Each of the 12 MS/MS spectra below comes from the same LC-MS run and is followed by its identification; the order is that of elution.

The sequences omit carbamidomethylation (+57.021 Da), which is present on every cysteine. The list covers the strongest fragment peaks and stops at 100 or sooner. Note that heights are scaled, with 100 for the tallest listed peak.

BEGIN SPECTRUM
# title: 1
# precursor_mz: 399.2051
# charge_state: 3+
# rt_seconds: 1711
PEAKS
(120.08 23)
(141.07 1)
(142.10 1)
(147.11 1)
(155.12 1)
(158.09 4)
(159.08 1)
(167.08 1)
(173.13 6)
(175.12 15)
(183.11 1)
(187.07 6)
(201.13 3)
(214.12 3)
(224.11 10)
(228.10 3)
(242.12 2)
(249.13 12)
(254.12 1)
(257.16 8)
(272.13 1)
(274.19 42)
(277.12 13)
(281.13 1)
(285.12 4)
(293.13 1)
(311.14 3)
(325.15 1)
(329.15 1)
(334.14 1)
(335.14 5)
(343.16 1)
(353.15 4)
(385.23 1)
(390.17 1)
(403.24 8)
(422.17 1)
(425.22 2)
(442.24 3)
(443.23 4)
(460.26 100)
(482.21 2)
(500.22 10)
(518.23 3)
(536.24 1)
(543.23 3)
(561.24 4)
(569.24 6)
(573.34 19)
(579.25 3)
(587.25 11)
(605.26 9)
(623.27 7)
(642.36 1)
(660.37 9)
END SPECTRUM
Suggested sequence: FEGTTSLGEVR
Conf.: very strong
Runners-up: none
Intensity explained: 77%
Ion assignments: y4 (460.26), y2 (274.19), imm. F (120.08), y5 (573.34), y1 (175.12), b2 (277.12), a2 (249.13), b6-H2O (605.26), y6 (660.37), y3 (403.24), y2-NH3 (257.16), b6 (623.27), int SL-CO (173.13), int EG (187.07), y1-NH3 (158.09), y4-NH3 (443.23), b5-H2O (518.23), int SL (201.13), y4-H2O (442.24), int GT-H2O (141.07), int GT (159.08), y6-H2O (642.36), int SL-H2O (183.11), b3 (334.14), b5 (536.24), y3-H2O (385.23)

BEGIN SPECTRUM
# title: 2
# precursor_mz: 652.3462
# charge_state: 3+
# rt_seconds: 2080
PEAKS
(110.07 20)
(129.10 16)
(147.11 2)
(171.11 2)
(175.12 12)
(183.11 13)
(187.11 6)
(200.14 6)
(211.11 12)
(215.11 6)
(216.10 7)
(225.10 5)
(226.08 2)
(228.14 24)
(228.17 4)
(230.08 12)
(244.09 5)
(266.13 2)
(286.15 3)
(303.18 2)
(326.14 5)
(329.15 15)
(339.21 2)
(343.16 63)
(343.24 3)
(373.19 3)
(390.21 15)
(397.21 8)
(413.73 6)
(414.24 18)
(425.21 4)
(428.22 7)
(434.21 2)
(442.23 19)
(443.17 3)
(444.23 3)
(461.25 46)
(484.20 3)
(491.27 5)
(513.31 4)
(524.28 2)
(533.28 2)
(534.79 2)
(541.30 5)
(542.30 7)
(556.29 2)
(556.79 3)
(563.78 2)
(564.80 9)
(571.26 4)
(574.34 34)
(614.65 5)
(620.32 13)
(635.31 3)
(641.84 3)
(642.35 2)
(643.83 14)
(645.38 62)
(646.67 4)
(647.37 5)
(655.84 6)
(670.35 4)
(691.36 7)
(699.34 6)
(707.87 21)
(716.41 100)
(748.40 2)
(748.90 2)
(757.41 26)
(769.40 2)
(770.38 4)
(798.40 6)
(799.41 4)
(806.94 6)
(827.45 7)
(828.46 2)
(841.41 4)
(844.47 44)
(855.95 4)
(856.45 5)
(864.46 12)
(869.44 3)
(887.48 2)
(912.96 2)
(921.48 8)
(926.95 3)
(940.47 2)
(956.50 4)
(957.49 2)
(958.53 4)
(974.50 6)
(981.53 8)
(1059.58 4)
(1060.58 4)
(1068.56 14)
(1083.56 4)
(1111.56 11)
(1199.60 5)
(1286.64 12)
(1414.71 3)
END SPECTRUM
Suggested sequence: GDIVRKSMSHQAAIASQR
Conf.: strong
Runners-up: none
Intensity explained: 53%
Ion assignments: y7 (716.41), y6 (645.38), y4 (461.25), y8 (844.47), y5 (574.34), y13++ (707.87), imm. H (110.07), y3 (390.21), y12++ (643.83), y10 (1068.56), b11++ (620.32), y12 (1286.64), y1 (175.12), y9 (981.53), int SQ (216.10), y8-NH3 (827.45), b13++ (691.36), b12++ (655.84), y8-H2O++ (413.73), y11 (1199.60), y9++ (491.27), int SH (225.10), prec-NH3+++ (646.67), b9-H2O (956.50), y12-NH3++ (635.31), y2-NH3 (286.15), int MSHQ (484.20), y4-NH3 (444.23), int SMSH (443.17), y3-NH3 (373.19), int KSMS (434.21), int HQ (266.13), b10++ (556.29), y10++ (534.79), b8 (887.48), b9-NH3 (957.49), y2 (303.18)

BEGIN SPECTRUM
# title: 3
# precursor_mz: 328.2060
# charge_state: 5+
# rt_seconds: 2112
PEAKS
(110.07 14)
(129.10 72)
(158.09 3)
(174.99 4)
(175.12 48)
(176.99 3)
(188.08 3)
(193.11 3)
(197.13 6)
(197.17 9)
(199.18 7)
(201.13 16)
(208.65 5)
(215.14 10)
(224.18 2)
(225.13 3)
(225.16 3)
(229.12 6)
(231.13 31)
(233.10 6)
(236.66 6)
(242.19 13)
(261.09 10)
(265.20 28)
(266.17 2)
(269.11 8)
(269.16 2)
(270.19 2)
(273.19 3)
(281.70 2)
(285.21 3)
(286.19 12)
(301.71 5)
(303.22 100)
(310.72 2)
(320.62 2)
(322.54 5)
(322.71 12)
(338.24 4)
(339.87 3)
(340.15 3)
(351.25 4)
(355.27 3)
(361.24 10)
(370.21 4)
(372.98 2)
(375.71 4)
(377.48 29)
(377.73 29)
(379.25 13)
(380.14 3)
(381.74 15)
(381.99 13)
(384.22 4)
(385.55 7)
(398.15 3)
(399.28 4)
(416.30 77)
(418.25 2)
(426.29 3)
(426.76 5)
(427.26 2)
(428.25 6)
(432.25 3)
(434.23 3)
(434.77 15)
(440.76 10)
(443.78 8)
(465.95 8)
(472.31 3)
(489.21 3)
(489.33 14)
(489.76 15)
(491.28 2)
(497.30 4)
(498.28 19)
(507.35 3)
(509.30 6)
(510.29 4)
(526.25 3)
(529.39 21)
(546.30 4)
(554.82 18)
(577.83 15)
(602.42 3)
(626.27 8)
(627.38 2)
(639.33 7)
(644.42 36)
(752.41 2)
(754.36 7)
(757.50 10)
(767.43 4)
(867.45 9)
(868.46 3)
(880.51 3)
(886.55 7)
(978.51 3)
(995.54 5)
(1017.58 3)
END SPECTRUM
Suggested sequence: IKIKHMEIDIIKR
Conf.: strong
Runners-up: none
Intensity explained: 60%
Ion assignments: y2 (303.22), y3 (416.30), y1 (175.12), y5 (644.42), y4++ (265.20), y4 (529.39), b9++ (554.82), int ID-CO (201.13), y7-H2O++ (434.77), y9++ (577.83), imm. H (110.07), y6++ (379.25), b2 (242.19), y2-NH3 (286.19), y5++ (322.71), b7++ (440.76), int ME (261.09), y6 (757.50), y11+++ (465.95), int HM (269.11), y7++ (443.78), y9+++ (385.55), y7 (886.55), y8++ (509.30), int ME-CO (233.10), int ID (229.12), y10+++ (428.25), y3++ (208.65), b5-H2O++ (301.71), y3-NH3 (399.28), int IKHM (510.29), b8++ (497.30), b9-NH3++ (546.30), b9+++ (370.21), b2-NH3 (225.16), b7-NH3++ (432.25), y1-NH3 (158.09), int HME (398.15), b7 (880.51), int KIKH (507.35), b5-H2O (602.42), y8+++ (339.87), y2-H2O (285.21), b3 (355.27), y8 (1017.58), int HME-H2O (380.14), int KHME (526.25), int MEID (489.21), b2-H2O (224.18), int KH (266.17), b5++ (310.72), y5-NH3 (627.38)

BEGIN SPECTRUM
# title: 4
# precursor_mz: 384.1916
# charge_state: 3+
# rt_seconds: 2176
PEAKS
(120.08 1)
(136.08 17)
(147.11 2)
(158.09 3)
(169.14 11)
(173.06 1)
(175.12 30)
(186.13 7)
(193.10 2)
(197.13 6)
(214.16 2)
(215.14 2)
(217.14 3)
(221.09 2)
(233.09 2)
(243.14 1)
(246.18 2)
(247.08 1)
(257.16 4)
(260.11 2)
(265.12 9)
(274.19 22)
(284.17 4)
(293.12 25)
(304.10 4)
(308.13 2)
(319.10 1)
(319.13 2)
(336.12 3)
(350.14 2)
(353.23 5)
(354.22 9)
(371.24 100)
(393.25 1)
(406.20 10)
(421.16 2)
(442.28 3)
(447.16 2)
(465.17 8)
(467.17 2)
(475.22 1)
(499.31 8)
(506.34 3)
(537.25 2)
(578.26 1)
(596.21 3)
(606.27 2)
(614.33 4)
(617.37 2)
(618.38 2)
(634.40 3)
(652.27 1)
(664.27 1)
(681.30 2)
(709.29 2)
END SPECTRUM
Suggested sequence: YEIMDGAPVR
Conf.: very strong
Runners-up: none
Intensity explained: 81%
Ion assignments: y3 (371.24), y1 (175.12), b2 (293.12), y2 (274.19), imm. Y (136.08), int PV-CO (169.14), b3 (406.20), y3-NH3 (354.22), a2 (265.12), y5 (499.31), y3++ (186.13), int PV (197.13), y3-H2O (353.23), int MDG (304.10), y6 (614.33), y2-NH3 (257.16), y4 (442.28), y1-NH3 (158.09), int EI-CO (215.14), a6 (681.30), b6 (709.29), int MD (247.08), int DG (173.06), b5 (652.27), int EI (243.14)

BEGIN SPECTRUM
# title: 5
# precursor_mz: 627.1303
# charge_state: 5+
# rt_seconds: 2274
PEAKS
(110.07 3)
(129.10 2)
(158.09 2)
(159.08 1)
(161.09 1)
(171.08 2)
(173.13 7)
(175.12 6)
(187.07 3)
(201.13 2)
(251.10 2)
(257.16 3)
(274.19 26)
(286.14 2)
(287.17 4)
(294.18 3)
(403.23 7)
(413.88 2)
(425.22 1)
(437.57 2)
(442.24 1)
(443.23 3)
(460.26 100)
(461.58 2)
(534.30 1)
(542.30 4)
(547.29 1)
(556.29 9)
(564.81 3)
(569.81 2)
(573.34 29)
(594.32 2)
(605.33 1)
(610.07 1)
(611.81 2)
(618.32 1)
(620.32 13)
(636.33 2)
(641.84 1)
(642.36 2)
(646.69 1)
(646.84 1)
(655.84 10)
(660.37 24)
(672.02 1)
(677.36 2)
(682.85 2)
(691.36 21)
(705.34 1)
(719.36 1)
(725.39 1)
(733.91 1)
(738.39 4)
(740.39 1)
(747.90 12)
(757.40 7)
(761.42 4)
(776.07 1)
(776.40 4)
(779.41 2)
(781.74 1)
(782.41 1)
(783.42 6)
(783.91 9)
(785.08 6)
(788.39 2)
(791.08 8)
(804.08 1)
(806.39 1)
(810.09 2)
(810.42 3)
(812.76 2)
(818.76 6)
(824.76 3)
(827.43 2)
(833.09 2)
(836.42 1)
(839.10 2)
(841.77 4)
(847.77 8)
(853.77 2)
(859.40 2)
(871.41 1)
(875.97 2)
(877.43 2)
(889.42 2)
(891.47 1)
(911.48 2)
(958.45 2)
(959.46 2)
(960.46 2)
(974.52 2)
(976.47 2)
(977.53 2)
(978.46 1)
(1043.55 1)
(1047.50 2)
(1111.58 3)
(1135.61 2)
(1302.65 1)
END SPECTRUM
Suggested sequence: GDIVRKSMSHQAAIASQRFEGTTSLGEVR
Conf.: very strong
Runners-up: none
Intensity explained: 77%
Ion assignments: y4 (460.26), y5 (573.34), y2 (274.19), y6 (660.37), b13++ (691.36), b11++ (620.32), b14++ (747.90), b12++ (655.84), y14++ (783.91), b10++ (556.29), b22+++ (791.08), y3 (403.23), b21+++ (757.40), int SL-CO (173.13), y1 (175.12), b15++ (783.42), y7 (761.42), y5++ (287.17), b20+++ (738.39), y15-H2O++ (810.42), b10 (1111.58), y4-NH3 (443.23), b23+++ (824.76), y2-NH3 (257.16), int EG (187.07), imm. H (110.07), b17+++ (594.32), b24+++ (853.77), int SL (201.13), y16++ (875.97), y17++ (911.48), b12+++ (437.57), y6-H2O (642.36), b3 (286.14), b11+++ (413.88), b9 (974.52), b13-NH3++ (682.85), b11-NH3++ (611.81), y1-NH3 (158.09), int AS (159.08), b12-H2O++ (646.84), y4-H2O (442.24), b10-H2O++ (547.29), y13++ (740.39), b25+++ (891.47)

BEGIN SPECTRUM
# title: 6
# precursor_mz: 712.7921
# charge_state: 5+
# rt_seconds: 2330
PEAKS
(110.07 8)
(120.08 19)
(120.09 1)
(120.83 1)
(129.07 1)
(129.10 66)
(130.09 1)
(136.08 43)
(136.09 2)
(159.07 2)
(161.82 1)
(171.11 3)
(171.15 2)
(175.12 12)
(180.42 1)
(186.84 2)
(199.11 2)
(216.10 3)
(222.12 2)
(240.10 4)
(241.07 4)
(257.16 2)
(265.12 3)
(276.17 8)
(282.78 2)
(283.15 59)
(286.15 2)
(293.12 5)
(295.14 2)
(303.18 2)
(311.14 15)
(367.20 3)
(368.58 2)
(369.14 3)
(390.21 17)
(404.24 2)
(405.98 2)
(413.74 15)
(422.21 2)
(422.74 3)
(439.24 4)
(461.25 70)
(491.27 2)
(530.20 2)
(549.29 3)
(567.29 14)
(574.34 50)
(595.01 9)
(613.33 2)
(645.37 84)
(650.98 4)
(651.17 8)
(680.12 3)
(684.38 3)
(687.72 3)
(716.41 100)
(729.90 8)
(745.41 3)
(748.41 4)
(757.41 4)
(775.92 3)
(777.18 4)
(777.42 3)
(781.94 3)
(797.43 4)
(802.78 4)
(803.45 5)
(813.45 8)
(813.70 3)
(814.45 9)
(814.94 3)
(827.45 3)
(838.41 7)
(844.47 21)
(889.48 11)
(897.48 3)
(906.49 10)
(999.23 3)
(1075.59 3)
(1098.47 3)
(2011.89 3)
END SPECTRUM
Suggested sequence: YFKQQEVVLWRKGDIVRKSMSHQAAIASQR
Conf.: strong
Runners-up: none
Intensity explained: 71%
Ion assignments: y7 (716.41), y6 (645.37), y4 (461.25), a2 (283.15), y5 (574.34), imm. Y (136.08), y8 (844.47), imm. F (120.08), y3 (390.21), b2 (311.14), y8-H2O++ (413.74), b4 (567.29), y1 (175.12), b14++ (889.48), y16+++ (595.01), imm. H (110.07), int FK (276.17), b12++ (803.45), b3 (439.24), y8++ (422.74), int SQ (216.10), y8-NH3 (827.45), b4-H2O (549.29), y2-NH3 (286.15), y4-H2O++ (222.12), y9++ (491.27), int KQ (257.16), y2 (303.18)

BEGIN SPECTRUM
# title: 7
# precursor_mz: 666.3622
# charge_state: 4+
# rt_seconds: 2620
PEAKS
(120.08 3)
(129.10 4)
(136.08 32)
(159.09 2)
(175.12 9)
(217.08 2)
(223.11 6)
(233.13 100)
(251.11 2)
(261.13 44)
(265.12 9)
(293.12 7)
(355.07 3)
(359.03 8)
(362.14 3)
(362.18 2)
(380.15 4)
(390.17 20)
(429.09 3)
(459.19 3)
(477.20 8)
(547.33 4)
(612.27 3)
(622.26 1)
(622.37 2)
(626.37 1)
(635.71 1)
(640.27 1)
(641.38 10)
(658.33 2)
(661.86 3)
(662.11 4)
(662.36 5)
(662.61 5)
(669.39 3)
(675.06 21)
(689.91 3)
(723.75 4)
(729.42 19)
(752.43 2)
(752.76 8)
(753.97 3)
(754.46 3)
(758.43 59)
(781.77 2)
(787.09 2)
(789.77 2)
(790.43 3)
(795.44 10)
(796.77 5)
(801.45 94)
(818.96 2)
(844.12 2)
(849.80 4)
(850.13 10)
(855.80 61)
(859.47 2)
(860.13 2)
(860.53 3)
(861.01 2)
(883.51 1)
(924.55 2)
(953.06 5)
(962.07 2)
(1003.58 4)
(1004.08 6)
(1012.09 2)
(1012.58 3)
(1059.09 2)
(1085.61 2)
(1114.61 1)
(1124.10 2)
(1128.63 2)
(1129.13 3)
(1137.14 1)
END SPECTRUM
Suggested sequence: PYESYTGQNVKLRYFLRATISR
Conf.: strong
Runners-up: none
Intensity explained: 84%
Ion assignments: a2 (233.13), y20+++ (801.45), y21+++ (855.80), y19+++ (758.43), b2 (261.13), imm. Y (136.08), y17+++ (675.06), b3 (390.17), y18+++ (729.42), y16+++ (641.38), y1 (175.12), int YT (265.12), b4 (477.20), int YE (293.12), int SY-CO (223.11), y17-NH3++ isotope (1004.08), prec-NH3++++ isotope (662.36), prec-NH3++++ 2nd isotope (662.61), y16-NH3++ (953.06), y5 (547.33), int YES (380.15), prec-NH3++++ (662.11), y17-NH3++ (1003.58), imm. F (120.08), prec-H2O++++ (661.86), y19-NH3++ isotope (1129.13), b4-H2O (459.19), y17++ isotope (1012.58), a5 (612.27), int YES-H2O (362.14), y11-NH3++ (689.91), y15-NH3++ (924.55), y19-NH3++ (1128.63), y17++ (1012.09), a3 (362.18), int ES (217.08), y15+++ (622.37), int SY (251.11), b5 (640.27), y19++ (1137.14), b5-H2O (622.26)

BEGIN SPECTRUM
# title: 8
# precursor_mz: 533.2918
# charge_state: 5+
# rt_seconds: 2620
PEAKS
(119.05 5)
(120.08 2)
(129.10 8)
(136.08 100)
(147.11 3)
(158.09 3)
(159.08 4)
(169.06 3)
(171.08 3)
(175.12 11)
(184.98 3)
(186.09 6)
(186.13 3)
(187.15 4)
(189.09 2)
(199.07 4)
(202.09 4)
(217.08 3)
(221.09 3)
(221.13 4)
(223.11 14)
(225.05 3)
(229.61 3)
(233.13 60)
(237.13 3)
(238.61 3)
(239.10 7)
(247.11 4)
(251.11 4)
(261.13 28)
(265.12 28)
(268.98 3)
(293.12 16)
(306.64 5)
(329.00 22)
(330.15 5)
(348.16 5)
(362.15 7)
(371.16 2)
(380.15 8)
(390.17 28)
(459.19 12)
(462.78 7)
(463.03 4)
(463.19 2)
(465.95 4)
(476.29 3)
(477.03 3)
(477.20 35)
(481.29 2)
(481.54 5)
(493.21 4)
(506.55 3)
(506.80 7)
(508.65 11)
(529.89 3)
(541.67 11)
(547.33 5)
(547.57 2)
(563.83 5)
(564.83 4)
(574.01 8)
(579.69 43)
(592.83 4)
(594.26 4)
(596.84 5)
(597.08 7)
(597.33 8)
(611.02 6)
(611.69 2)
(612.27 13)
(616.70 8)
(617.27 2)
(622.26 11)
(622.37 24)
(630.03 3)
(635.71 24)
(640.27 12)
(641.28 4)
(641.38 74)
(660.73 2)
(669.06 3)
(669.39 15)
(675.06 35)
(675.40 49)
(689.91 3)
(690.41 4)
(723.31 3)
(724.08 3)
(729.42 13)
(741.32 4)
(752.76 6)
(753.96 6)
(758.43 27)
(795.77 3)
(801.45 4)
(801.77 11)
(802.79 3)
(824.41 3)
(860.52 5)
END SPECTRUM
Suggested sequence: PYESYTGQNVKLRYFLRATISR
Conf.: very strong
Runners-up: none
Intensity explained: 73%
Ion assignments: imm. Y (136.08), y16+++ (641.38), a2 (233.13), y17+++ isotope (675.40), y14+++ (579.69), y17+++ (675.06), b4 (477.20), b2 (261.13), int YT (265.12), b3 (390.17), y19+++ (758.43), y15+++ (622.37), int YE (293.12), int SY-CO (223.11), y18+++ (729.42), a5 (612.27), b4-H2O (459.19), b5 (640.27), y13+++ (541.67), y12+++ (508.65), b5-H2O (622.26), y1 (175.12), int YES (380.15), y12-NH3++ (753.96), int GQ (186.09), y14-NH3++ (860.52), y5 (547.33), y9++ (563.83), b6 (741.32), int TG (159.08), y11+++ (465.95), int ES-H2O (199.07), y11-NH3++ isotope (690.41), int YT-H2O (247.11), y20+++ (801.45), int SY (251.11), b6-H2O (723.31), y11-NH3++ (689.91), int YT-CO (237.13), y1-NH3 (158.09), y4 (476.29), prec-NH3^5 (529.89), int ES (217.08), int ES-CO (189.09), imm. F (120.08)

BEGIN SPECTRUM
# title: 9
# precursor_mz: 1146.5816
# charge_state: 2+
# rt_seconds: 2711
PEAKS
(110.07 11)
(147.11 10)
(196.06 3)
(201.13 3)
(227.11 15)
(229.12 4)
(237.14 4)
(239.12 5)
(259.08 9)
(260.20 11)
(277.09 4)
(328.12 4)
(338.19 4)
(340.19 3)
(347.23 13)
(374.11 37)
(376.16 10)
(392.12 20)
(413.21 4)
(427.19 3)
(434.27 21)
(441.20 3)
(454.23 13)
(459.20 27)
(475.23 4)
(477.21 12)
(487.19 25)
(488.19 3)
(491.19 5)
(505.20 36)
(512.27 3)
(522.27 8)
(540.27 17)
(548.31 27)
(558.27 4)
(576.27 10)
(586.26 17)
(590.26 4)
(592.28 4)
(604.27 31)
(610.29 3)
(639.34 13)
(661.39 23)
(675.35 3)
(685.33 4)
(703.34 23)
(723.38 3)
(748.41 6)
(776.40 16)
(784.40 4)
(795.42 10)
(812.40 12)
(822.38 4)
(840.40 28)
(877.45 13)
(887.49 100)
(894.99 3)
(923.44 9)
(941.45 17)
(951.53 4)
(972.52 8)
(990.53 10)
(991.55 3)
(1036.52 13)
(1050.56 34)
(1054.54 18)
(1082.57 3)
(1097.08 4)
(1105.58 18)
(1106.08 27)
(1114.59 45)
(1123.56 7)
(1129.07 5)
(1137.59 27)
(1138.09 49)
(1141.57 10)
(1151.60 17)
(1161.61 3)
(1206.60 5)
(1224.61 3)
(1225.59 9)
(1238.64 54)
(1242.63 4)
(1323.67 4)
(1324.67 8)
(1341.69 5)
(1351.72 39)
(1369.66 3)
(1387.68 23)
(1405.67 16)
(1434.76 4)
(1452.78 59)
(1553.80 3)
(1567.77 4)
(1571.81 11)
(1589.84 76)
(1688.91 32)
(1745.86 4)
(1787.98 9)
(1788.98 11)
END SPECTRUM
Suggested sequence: EM[Oxidation]DIVVHTLSTYPELNSSIK
Conf.: very strong
Runners-up: none
Intensity explained: 84%
Ion assignments: y8 (887.49), y14 (1589.84), y13 (1452.78), y11 (1238.64), prec-NH3++ (1138.09), prec-CH4SO++ (1114.59), y12 (1351.72), b3-H2O (374.11), b4 (505.20), y9 (1050.56), y15 (1688.91), b5 (604.27), b7 (840.40), prec-H2O++ (1137.59), y5 (548.31), b4-H2O (487.19), b12-H2O (1387.68), y6 (661.39), b6 (703.34), y4 (434.27), b3 (392.12), b9 (1054.54), b5-H2O (586.26), b5-CH4SO (540.27), b8 (941.45), y10 (1151.60), b7-CH4SO (776.40), b12 (1405.67), int PE (227.11), b8-CH4SO (877.45), b9-H2O (1036.52), int PELN (454.23), y3 (347.23), b6-CH4SO (639.34), a4 (477.21), y2 (260.20), y14-H2O (1571.81), y16 isotope (1788.98), imm. H (110.07), b10 (1141.57), y14++ (795.42), int M[Oxidation]DI (376.16), y1 (147.11), b2-H2O (259.08), y16 (1787.98), b8-H2O (923.44), b10-H2O (1123.56), b12-CH4SO (1341.69), int HT (239.12), b2 (277.09), int M[Oxidation]DIV (475.23), b3-CH4SO (328.12), int VHT (338.19), b11 (1242.63), int VH (237.14), b6-H2O (685.33), int DI (229.12), y13-H2O (1434.76), b7-H2O (822.38), b4-CH4SO (441.20), b11-H2O (1224.61), a6 (675.35), int LS (201.13), int PEL (340.19)

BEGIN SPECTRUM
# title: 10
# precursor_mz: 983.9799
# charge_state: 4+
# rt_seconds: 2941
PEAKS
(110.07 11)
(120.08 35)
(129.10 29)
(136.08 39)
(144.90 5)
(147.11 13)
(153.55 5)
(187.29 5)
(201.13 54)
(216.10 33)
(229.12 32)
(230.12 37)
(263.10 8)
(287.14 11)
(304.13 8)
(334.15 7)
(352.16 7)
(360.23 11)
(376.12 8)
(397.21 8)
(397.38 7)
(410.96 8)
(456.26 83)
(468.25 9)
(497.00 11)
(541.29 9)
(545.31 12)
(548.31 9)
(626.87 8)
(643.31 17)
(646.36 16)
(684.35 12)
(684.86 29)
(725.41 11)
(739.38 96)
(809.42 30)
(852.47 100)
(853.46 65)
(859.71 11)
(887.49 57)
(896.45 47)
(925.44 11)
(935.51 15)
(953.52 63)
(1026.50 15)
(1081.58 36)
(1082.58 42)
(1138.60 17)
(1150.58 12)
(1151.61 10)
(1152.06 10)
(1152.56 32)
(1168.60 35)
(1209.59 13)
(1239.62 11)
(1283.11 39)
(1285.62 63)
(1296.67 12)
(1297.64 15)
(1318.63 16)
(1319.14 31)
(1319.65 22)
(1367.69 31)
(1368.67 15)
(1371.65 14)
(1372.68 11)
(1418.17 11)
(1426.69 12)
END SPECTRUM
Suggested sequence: DLARPGEITQSQAFDFEFTHVEKPYESYTGQNVK selected as M+1
Conf.: strong
Runners-up: none
Intensity explained: 76%
Ion assignments: b8 (852.47), b7 (739.38), b4 (456.26), y11 (1285.62), b9 (953.52), a2 (201.13), y8 (896.45), b10 isotope (1082.58), imm. Y (136.08), y21++ (1283.11), int TQ (230.12), b10 (1081.58), imm. F (120.08), b11 (1168.60), int QS (216.10), b2 (229.12), y19++ isotope (1152.56), y22++ isotope (1319.14), b13 (1367.69), y7 (809.42), b13++ isotope (684.86), y1-H2O (129.10), y11++ (643.31), y22++ (1318.63), y6 (646.36), b9-H2O (935.51), y20++ (1209.59), y1 (147.11), b13++ (684.35), b12 (1296.67), b11-H2O (1150.58), y5 (545.31), b24++ (1372.68), imm. H (110.07), int SQA (287.14), y3 (360.23), y19++ (1152.06), b9-H2O++ (468.25), b10++ (541.29), int PGEI (397.21), int FD (263.10)

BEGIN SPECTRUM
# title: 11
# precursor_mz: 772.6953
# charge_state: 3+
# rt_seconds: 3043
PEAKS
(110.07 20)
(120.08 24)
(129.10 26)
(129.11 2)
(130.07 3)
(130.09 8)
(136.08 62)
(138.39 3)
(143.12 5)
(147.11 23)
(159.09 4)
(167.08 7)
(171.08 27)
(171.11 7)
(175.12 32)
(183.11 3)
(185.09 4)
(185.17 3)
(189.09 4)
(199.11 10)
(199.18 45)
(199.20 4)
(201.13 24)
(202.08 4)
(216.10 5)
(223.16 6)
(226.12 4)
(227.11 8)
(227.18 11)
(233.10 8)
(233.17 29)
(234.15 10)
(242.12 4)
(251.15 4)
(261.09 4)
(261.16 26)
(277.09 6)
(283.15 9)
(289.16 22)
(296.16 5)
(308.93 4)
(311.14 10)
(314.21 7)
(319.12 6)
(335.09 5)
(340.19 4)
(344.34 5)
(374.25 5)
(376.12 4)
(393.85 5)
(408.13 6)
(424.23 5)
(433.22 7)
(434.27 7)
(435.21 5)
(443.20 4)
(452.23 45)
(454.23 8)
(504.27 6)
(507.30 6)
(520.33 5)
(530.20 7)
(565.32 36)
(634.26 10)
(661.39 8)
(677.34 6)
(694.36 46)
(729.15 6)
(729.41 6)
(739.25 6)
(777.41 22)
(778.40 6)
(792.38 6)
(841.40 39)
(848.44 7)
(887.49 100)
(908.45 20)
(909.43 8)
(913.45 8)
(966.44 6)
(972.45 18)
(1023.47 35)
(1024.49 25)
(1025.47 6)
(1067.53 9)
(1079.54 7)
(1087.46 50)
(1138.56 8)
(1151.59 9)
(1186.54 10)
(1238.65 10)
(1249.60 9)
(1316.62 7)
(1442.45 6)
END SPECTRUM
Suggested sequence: LLSNGWETASAVDMM[Oxidation]ELYNR
Conf.: very strong
Runners-up: none
Intensity explained: 39%
Ion assignments: imm. Y (136.08), y8 (1087.46), y5 (694.36), y3 (452.23), a2 (199.18), y6 (841.40), y4 (565.32), y8-CH4SO (1023.47), y1 (175.12), y2 (289.16), y7 (972.45), b2 (227.18), y9 (1186.54), b3 (314.21), y5-NH3 (677.34), int MM[Oxidation]E (408.13), y3-NH3 (435.21), imm. W (159.09)

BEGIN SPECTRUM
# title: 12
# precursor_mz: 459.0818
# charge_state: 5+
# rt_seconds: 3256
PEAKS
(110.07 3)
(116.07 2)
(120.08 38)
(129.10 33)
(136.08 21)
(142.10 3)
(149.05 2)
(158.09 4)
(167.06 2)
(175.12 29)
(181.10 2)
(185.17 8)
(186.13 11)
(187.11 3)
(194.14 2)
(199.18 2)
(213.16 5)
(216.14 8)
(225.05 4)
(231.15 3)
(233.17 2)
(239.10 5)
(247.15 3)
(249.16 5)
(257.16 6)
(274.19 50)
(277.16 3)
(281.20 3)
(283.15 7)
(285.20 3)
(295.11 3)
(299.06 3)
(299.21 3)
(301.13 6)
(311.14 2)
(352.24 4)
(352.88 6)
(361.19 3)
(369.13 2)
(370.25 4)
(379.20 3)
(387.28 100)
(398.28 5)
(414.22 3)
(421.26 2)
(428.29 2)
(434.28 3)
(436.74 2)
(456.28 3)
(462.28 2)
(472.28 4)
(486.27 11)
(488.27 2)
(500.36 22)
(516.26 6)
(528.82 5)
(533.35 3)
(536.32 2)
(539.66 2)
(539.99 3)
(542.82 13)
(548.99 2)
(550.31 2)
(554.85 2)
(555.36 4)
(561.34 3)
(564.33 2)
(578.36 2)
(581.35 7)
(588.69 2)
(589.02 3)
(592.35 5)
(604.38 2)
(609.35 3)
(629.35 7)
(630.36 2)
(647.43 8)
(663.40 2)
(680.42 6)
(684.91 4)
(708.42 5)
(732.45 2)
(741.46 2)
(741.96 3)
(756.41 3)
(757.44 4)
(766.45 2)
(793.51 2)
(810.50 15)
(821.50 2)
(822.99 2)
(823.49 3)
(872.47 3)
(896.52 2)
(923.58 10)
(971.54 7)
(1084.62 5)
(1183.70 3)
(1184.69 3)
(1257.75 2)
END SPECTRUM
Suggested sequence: SKYHLKDVIVGKIYFLLVR
Conf.: very strong
Runners-up: none
Intensity explained: 74%
Ion assignments: y3 (387.28), y2 (274.19), imm. F (120.08), y1 (175.12), y4 (500.36), imm. Y (136.08), y6 (810.50), b9++ (542.82), b8++ (486.27), int GK (186.13), y7 (923.58), int VI-CO (185.17), y5 (647.43), b2 (216.14), int YF-CO (283.15), b8 (971.54), b5 (629.35), b4 (516.26), y2-NH3 (257.16), int YH (301.13), int IY-CO (249.16), int VI (213.16), b9 (1084.62), b10++ (592.35), int IVGK (398.28), b6 (757.44), y1-NH3 (158.09), y3-NH3 (370.25), b12++ (684.91), b7 (872.47), int IY (277.16), b3-H2O (361.19), int GKI (299.21), b10 isotope (1184.69), int LKDV (456.28), int VGK (285.20), int YHL (414.22), b13++ isotope (741.96), b14++ isotope (823.49), imm. H (110.07), b10 (1183.70), y10++ (604.38), b13++ (741.46), int YF (311.14), y3++ (194.14), b14+++ (548.99), y9++ (554.85), b13-H2O++ (732.45), b7++ (436.74), b14++ (822.99), a4 (488.27), int GKIY (462.28), b3-H2O++ (181.10), b15++ (896.52)

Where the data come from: organism=Homo sapiens. Proteolysis: trypsin. Fragmentation was done with HCD.